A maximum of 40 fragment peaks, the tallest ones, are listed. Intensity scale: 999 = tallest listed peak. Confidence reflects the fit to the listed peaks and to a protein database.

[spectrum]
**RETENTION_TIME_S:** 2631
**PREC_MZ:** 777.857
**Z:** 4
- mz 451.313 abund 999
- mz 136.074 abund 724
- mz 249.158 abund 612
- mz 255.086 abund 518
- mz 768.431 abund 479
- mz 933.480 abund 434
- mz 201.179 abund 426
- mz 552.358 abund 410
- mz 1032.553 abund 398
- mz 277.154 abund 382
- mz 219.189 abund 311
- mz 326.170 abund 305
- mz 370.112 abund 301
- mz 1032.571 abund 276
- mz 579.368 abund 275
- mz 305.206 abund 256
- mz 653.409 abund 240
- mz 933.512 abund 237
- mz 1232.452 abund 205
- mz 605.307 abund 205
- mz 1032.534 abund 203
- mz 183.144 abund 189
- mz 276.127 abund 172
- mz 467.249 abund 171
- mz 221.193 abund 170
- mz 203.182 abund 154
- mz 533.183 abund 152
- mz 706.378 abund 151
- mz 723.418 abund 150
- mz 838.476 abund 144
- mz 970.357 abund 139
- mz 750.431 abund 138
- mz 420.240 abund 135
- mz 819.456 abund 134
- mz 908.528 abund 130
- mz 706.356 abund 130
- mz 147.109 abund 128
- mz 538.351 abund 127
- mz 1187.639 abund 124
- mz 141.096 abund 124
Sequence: LYFQTMDPDHEDNFDFDPLDTTK(+304.21)
Posterior probability: 0.60
Neutral mass: 3107.399 Da
Labelled peaks: 451.313 [y_1] | 136.074 [imm Y] | 249.158 [a_2] | 768.431 [y_4] | 552.358 [y_2] | 277.154 [b_2] | 326.170 [int(DPL)] | 305.206 [tag ion] | 653.409 [y_3] | 750.431 [y_4-H2O]

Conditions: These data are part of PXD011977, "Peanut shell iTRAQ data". The sample is from Arachis hypogaea. The sample: run type: fraction series; material: shell; extract: high-pH reversed-phase peptide fraction; itraq channels: mixed treatment conditions. Proteolytic enzyme: trypsin. Instrument = TripleTOF 5600.